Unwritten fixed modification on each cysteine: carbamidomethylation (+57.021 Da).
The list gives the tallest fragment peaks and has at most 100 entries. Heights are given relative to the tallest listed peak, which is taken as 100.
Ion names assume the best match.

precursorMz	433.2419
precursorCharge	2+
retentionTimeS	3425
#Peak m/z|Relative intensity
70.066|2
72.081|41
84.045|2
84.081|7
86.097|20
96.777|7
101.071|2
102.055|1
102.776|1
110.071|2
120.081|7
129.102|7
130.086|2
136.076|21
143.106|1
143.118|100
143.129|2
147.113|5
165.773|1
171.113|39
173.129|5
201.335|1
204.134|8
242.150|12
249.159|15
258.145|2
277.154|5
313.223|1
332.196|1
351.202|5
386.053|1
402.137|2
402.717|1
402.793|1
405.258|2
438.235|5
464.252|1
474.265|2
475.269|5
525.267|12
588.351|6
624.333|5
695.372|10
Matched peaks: immonium V = 72.08, immonium K-NH3 = 84.08, immonium F = 120.08, y1-H2O+ = 129.10, y1-NH3+ = 130.09, a2+ = 143.12, y1+ = 147.11, b2+ = 171.11, y2+ = 204.13, b3+ = 242.15, internal-AVS = 258.15, y3+ = 351.20, y4+ = 438.24, y5+ = 525.27, y6+ = 624.33, y7+ = 695.37
Shortlist:
* AVAVSSFGK: near certain
Modifications: none
Calculated monoisotopic mass: 864.4705 Da
Mass error: -1.5 ppm
Explained intensity: 70%
Backbone bonds with an ion: 7 of 8
Protein's organism: Escherichia coli
Stretches of unproven order: A1-V2

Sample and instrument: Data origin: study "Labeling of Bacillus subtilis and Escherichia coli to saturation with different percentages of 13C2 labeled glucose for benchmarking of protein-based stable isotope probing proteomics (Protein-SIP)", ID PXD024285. Organisms in this study: Escherichia coli and Bacillus subtilis subsp. subtilis 6051-HGW. Digestion: trypsin. The instrument was Q Exactive Plus, and the fragmentation method was HCD.